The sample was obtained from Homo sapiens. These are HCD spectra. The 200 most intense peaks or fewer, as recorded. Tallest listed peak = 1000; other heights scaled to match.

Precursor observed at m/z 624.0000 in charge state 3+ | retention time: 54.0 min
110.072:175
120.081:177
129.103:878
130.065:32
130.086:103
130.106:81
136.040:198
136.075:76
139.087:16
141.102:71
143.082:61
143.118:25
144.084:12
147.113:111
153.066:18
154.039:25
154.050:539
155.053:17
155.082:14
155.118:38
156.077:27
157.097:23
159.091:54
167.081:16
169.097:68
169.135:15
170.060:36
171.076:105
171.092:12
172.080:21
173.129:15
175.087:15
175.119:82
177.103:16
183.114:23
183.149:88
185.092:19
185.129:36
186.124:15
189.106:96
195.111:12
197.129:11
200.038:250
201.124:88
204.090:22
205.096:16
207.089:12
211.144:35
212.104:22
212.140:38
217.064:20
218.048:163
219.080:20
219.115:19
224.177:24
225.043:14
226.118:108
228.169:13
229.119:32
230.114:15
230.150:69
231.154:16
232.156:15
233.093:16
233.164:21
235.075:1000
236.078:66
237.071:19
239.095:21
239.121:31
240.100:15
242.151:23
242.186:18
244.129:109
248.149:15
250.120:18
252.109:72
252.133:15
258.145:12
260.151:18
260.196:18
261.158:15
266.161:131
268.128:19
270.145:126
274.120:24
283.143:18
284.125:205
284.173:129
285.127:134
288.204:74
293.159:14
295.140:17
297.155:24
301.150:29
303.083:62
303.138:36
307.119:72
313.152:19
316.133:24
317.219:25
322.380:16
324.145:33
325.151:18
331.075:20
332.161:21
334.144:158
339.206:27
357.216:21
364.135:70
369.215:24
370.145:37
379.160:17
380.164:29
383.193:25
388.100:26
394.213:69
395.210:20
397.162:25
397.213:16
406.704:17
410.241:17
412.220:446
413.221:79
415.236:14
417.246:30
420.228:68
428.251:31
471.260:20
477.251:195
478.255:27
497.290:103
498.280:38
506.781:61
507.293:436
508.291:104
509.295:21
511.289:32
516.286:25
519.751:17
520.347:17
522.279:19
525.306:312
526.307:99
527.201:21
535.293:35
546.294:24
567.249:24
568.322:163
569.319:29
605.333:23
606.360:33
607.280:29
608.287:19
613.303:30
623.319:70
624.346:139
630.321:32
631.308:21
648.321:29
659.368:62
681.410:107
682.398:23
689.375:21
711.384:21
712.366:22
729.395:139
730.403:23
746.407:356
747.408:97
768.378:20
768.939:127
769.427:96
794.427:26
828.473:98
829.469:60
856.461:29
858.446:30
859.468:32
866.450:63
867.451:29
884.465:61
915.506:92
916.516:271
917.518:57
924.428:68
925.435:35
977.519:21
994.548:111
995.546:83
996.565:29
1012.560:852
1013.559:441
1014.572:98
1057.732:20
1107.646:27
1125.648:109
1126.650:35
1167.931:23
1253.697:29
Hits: {"SM[+15.9949]VPADKLPSFLANVHK": "almost certain, 99%"}
Modifications: oxidation on M2
Chemical formula: C84H136N22O24S
Calculated monoisotopic mass: 1868.9819 Da
Precursor error: -2.0 ppm
Explained intensity: 48%
Bonds covered: 11 of 16
From protein: N-acetylgalactosamine kinase (GALK2, Q01415)
Protein's organism: Homo sapiens
Neutral mass: 1868.978 Da
Labelled peaks: [(110.072, "immonium H"), (120.081, "immonium F"), (129.103, "y1-H2O"), (130.086, "y1-NH3"), (130.106, "y1-H2O 13C"), (147.113, "y1"), (171.076, "b2-CH4SO"), (172.080, "b2-CH4SO 13C"), (217.064, "b2-H2O"), (235.075, "b2"), (236.078, "b2 13C"), (266.161, "y2-H2O"), (270.145, "b3-CH4SO"), (284.125, "int PAD"), (284.173, "y2"), (316.133, "b3-H2O"), (332.161, "int PSF"), (334.144, "b3"), (357.216, "int DKL"), (383.193, "int VPAD"), (412.220, "int PADK"), (413.221, "int PADK 13C"), (428.251, "int ADKL"), (497.290, "y4"), (506.781, "y9++"), (516.286, "int PSFLA"), (525.306, "int PADKL"), (526.307, "int PADKL 13C"), (568.322, "y5"), (681.410, "y6"), (768.939, "y14++"), (828.473, "y7"), (829.469, "y7 13C"), (858.446, "b8"), (915.506, "y8"), (994.548, "y9-H2O"), (995.546, "y9-H2O 13C"), (1012.560, "y9"), (1013.559, "y9 13C"), (1107.646, "y10-H2O"), (1125.648, "y10"), (1126.650, "y10 13C")]